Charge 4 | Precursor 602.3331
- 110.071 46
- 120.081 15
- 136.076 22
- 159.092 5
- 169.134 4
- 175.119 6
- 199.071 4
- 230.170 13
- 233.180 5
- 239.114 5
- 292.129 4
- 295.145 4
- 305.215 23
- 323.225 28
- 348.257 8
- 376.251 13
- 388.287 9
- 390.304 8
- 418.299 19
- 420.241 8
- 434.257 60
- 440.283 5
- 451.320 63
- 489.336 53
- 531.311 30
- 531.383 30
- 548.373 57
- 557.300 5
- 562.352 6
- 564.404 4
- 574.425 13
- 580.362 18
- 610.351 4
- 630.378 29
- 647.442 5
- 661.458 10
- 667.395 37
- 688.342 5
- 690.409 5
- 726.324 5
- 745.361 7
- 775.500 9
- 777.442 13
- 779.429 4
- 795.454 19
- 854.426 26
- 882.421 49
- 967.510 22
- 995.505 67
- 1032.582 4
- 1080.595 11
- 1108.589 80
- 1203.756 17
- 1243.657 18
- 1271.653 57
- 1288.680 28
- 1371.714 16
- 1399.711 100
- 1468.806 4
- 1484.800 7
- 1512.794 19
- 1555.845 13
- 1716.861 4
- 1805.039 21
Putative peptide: [TMTpro]-DHMGHLLYQLVQSEK[TMTpro], 99%
PTMs: a TMTpro tag on the N-terminus and a TMTpro tag on K15 | Monoisotopic mass: 2405.3022 Da | Error: +0.4 ppm | Matched intensity: 57% | Bond coverage: 14 of 14 | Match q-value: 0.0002 | Order taken from the database: none
Peaks accounted for: 451.320 = y1; 580.362 = y2; 667.395 = y3; 795.454 = y4; 420.241 = b1; 557.300 = b2; 688.342 = b3; 745.361 = b4; 882.421 = b5; 995.505 = b6; 1108.589 = b7; 1271.653 = b8; 1399.711 = b9; 1512.794 = b10; 562.352 = y2-H2O; 777.442 = y4-H2O; 854.426 = a5; 967.510 = a6; 1080.595 = a7; 1243.657 = a8; 1371.714 = a9; 1484.800 = a10; 292.129 = internal YQ; 110.071 = immonium H; 136.076 = immonium Y; 305.215 = whole tag

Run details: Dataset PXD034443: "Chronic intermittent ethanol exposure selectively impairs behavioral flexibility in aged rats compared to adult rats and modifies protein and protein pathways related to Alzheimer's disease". Source organism: Rattus norvegicus. Sample conditions: material: hippocampus; time: young adult (8 weeks old at start); tmt mix: ethanol gavage and water gavage rats; fraction: 12. Proteolytic enzyme: trypsin. Acquisition was done on Q Exactive HF.